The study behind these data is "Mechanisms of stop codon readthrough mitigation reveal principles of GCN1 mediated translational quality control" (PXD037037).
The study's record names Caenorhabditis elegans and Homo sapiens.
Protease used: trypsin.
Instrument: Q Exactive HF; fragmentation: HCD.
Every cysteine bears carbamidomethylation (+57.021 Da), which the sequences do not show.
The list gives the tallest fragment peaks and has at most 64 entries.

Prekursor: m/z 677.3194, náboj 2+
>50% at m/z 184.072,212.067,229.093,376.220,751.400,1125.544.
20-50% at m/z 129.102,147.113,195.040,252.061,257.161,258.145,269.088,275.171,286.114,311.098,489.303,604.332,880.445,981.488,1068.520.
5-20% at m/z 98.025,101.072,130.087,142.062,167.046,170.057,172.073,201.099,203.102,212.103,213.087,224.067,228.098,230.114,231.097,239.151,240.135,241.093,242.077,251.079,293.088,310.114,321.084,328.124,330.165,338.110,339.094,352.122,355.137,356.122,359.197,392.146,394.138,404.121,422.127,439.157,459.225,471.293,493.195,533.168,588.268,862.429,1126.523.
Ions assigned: y1 at 147.113, y2 at 275.171, y3 at 376.220, y4 at 489.303, y5 at 604.332, y6 at 751.400, y7 at 880.445, y8 at 981.488, y9 at 1068.520, y10 at 1125.544, b2 at 229.093, b3 at 286.114, y1-H2O at 129.102, y1-NH3 at 130.087, y2-H2O at 257.161, y2-NH3 at 258.145, y3-NH3 at 359.197, y4-H2O at 471.293, y7-H2O at 862.429, b2-NH3 at 212.067, b3-NH3 at 269.088, b4-H2O at 355.137, b4-NH3 at 356.122, a2 at 201.099, NG internal at 172.073, TE-CO internal at 203.102, TQ-H2O internal at 212.103, TE-H2O internal at 213.087, TQ internal at 230.114, TE internal at 231.097, DLT internal at 330.165, EFD internal at 392.146, TEFD internal at 493.195, Q immonium at 101.072
Putative peptide: NNGSTEFDLTQK (confidence 0.99)
Modifications: none
Monoisotopic mass: 1352.6208 Da
Matched intensity: 70%
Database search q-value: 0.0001
Protein match: Large ribosomal subunit protein uL3 (rpl-3, P50880)
Residues: 298-309
Measured neutral mass: 1352.624 Da
Stretches of unproven order: none